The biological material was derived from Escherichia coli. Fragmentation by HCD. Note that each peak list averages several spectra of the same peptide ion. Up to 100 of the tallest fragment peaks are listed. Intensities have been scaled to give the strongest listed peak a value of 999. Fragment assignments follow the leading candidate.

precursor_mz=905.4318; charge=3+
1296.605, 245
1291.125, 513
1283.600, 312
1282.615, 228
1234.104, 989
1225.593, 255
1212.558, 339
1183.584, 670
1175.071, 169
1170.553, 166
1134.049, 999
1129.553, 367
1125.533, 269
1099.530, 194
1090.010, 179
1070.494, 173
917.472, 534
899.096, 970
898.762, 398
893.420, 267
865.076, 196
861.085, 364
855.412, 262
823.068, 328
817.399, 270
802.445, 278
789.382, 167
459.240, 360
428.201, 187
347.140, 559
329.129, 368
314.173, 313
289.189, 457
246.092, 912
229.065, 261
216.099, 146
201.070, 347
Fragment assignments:
* 229.07 = b2-NH3
* 246.09 = b2
* 289.19 = y3
* 329.13 = b3-H2O
* 347.14 = b3
* 428.20 = b4-H2O
* 459.24 = y8++
* 802.45 = y7
* 917.47 = y8
* 1129.55 = y10
Peptide: MNTVCTHCQAINRIPDDRIEDAAK, fairly high
Modified residues: none
Molecular formula: C110H184N36O38S3
Intensity explained: 31%
Protein: Thioredoxin 2 (trxC, P0AGG4)
Taxon: Escherichia coli
Order not shown by the fragments: M1-N2, V4-I14, P15-D16, R18-D21, A22-K24